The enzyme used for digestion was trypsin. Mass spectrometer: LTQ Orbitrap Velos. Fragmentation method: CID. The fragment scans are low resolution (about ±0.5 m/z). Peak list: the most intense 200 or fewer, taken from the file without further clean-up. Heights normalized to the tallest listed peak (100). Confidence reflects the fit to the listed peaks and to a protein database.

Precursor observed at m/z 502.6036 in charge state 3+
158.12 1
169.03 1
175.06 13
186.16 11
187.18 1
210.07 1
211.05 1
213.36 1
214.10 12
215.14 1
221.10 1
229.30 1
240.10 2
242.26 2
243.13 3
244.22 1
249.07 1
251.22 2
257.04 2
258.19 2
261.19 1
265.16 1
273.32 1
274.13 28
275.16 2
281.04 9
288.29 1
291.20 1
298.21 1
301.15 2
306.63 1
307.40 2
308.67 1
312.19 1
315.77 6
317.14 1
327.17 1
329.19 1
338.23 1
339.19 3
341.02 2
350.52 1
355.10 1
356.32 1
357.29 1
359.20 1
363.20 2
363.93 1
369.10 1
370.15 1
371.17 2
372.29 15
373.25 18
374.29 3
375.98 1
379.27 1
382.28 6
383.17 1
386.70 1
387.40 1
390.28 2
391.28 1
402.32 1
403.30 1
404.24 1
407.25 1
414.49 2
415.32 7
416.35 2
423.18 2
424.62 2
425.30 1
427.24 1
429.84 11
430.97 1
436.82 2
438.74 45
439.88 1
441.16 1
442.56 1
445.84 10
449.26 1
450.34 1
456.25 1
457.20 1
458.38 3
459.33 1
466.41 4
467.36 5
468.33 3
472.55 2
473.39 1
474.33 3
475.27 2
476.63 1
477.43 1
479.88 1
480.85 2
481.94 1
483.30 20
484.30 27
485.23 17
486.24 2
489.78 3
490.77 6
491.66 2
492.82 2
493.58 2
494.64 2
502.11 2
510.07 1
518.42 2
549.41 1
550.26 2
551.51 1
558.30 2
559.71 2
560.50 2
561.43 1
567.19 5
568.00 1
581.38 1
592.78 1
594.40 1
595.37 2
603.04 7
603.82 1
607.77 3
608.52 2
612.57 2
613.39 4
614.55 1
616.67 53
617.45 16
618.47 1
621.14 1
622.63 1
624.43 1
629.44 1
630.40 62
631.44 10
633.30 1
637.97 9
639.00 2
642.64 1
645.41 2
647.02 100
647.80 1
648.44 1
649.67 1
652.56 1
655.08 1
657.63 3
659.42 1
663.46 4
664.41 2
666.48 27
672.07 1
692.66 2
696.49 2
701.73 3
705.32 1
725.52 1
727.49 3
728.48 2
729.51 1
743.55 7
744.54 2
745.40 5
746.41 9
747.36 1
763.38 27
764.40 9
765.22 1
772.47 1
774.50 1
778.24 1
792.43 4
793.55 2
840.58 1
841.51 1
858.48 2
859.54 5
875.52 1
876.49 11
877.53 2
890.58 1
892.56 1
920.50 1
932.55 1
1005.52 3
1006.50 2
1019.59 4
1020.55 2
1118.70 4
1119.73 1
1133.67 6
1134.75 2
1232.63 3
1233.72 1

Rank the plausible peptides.
NVSSLDFLEQVVR
Estimated confidence: 98%
Other contenders: nothing close

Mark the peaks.
175.06 (y1), 274.13 (y2), 373.25 (y3), 630.40 (y5), 315.77 (y5++), 743.55 (y6), 372.29 (y6++), 445.84 (y7++), 1118.70 (y9), 647.02 (y11++), 214.10 (b2), 301.15 (b3), 763.38 (b7), 382.28 (b7++), 876.49 (b8), 438.74 (b8++), 1133.67 (b10), 1232.63 (b11), 616.67 (b11++), 666.48 (b12++), 613.39 (y5-NH3), 637.97 (y11-H2O++), 745.40 (b7-H2O), 858.48 (b8-H2O), 429.84 (b8-H2O++), 607.77 (b11-H2O++), 186.16 (a2), 483.30 (b5-H2O or y4-H2O), 484.30 (b5-NH3 or y4-NH3), 374.29 (y3 isotope), 614.55 (y5-NH3 isotope), 631.44 (y5 isotope), 744.54 (y6 isotope), 764.40 (b7 isotope), 877.53 (b8 isotope), 1119.73 (y9 isotope), 1134.75 (b10 isotope), 1233.72 (b11 isotope)

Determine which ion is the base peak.
The peak at m/z 647.02 is assigned to y11++, which represents the last 11 residues (SSLDFLEQVVR), charge 2+.